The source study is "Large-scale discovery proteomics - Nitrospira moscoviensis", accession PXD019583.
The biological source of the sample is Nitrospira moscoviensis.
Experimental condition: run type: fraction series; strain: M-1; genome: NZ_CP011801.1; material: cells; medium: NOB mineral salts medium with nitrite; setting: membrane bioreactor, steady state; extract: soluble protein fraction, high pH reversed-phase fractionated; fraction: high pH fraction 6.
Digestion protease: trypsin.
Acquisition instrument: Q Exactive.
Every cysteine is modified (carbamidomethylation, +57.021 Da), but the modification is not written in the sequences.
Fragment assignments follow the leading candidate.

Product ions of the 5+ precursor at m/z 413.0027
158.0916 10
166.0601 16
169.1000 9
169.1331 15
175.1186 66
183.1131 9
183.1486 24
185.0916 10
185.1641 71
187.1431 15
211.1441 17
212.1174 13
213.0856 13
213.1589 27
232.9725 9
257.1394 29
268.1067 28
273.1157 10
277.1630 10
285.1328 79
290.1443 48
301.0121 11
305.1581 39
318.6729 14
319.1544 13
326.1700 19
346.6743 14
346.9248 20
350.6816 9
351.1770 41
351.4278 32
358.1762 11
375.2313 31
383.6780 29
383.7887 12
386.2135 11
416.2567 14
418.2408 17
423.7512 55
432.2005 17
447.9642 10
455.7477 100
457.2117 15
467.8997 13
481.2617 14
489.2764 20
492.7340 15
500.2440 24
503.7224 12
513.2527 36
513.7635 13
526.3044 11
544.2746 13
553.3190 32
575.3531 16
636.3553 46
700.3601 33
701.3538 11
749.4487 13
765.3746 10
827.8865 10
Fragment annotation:
ion	m/z
y1 +R	175.12
y2 +D	290.14
y3 +K	418.24
y4 +A	489.28
y5 +F	636.36
y5^2	318.67
y6 +E	765.37
y11^2	701.35
y11^3	467.90
b2 +FH	285.13
b3 +F	432.20
y1-NH3	158.09
y2-NH3	273.12
y8-H2O^2	500.24
b8-H2O^2	513.76
a2	257.14
Sequence: FHFLDVREDHEFAKDR, firm
Elemental formula: C93H133N27O27
Monoisotopic mass: 2059.9864 Da
Residues whose order the peaks leave open: F1-H2, L4-D5, V6-H10